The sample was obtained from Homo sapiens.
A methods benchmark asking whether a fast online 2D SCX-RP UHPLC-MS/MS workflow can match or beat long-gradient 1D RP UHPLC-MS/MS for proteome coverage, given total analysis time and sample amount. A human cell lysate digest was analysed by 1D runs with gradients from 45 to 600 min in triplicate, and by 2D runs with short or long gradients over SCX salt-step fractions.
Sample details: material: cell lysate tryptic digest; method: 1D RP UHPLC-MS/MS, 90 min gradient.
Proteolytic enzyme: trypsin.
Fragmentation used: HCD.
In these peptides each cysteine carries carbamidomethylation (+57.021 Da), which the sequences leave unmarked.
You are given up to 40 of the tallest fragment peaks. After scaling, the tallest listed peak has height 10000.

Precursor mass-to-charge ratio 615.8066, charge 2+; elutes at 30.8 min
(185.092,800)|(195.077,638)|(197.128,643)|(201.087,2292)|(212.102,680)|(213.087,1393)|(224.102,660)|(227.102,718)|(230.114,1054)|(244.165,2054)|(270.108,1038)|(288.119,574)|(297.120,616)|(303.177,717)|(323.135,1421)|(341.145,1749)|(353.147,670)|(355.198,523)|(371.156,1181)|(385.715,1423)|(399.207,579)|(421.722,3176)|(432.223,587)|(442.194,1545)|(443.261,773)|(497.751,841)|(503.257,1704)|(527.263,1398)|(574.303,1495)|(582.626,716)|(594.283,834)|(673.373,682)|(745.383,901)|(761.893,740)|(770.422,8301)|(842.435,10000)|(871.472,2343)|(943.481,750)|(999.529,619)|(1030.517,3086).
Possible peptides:
#1 ETQTPVMAQPK via the M+1 peak, 90%
PTMs: none
Monoisotopic mass: 1228.6122 Da
Share of listed intensity explained: 40%
Cleavages seen: 7 of 10
Neutral mass: 1229.599 Da (M+1 peak)
Ion assignments:
y2 244.165
y4 443.261
y5 574.303
y6 673.373
y7 770.422
y7(2+) 385.715
y8 871.472
y9 999.529
y3-NH3 355.198
b2-H2O 213.087
b3-H2O 341.145
b4-H2O 442.194
int PVMA 399.207
int PVMAQ 527.263